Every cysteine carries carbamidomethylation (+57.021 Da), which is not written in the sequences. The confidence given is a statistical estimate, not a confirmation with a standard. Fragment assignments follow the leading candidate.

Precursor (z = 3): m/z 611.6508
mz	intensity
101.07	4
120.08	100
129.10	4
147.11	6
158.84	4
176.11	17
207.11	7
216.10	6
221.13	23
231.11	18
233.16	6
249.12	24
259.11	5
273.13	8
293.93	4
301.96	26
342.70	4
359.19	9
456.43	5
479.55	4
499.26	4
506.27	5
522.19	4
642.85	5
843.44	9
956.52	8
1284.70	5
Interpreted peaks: immonium F (120.08), b2 (249.12), a2 (221.13), b2-H2O (231.11), y3 (359.19), y7 (843.44), y8 (956.52), y1 (147.11), int(TN) (216.10), y12 2+ (642.85), y4 (506.27), y12 (1284.70), y1-H2O (129.10)
Shortlist: {"FTNWGASIISLHFPDK": "strong"}
Calculated monoisotopic mass: 1831.9257 Da
Mass error: +2.6 ppm
Intensity explained: 69%
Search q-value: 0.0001
Order taken from the database: F1-T2, N3-W4, G5-I8, S10-H12, P14-D15

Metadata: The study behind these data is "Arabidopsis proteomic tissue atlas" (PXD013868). The sample comes from Arabidopsis thaliana. Sample conditions: strain: Columbia-0; genotype: wild type. Proteins were digested with trypsin. The measurements used Q Exactive HF as the mass spectrometer and HCD for fragmentation.